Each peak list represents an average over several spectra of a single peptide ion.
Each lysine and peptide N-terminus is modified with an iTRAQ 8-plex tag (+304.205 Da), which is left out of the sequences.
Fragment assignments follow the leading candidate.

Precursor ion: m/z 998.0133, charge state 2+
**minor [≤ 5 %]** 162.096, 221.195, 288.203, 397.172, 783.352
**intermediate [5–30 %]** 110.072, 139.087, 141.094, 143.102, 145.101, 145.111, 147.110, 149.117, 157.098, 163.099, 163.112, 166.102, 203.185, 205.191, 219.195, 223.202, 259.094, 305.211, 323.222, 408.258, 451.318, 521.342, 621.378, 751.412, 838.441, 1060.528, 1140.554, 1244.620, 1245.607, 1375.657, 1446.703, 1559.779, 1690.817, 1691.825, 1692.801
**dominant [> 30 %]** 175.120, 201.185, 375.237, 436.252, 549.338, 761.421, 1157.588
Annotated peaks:
* 175.120 = y1 +R
* 288.203 = y2 +I
* 375.237 = y3 +S
* 761.421 = y7
* 1060.528 = y10 +PSD
* 1157.588 = y11 +P
* 1244.620 = y12 +S
* 1375.657 = y13 +M
* 1446.703 = y14 +A
* 1559.779 = y15 +I
* 436.252 = b1 +M
* 549.338 = b2 +I
* 751.412 = b4 +AM
* 838.441 = b5 +S
* 1140.554 = y11-NH3
* 408.258 = a1
* 521.342 = a2
* 397.172 = int(PPSD)
* 305.211 = intact tag
* 1245.607 = y12 13C
Peptide matches:
1) MIAMSPPSDLSADSIR (confidence 0.99)
Mods: only the fixed ones
Chemical formula: C77[13C]7H143N22[15N]O28S2
Calculated monoisotopic mass: 1994.0120 Da
From protein: Glucose-6-phosphate 1-dehydrogenase (zwf, P0AC53)
Species: Escherichia coli

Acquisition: The sample was obtained from Escherichia coli. Which fragmentation method? HCD.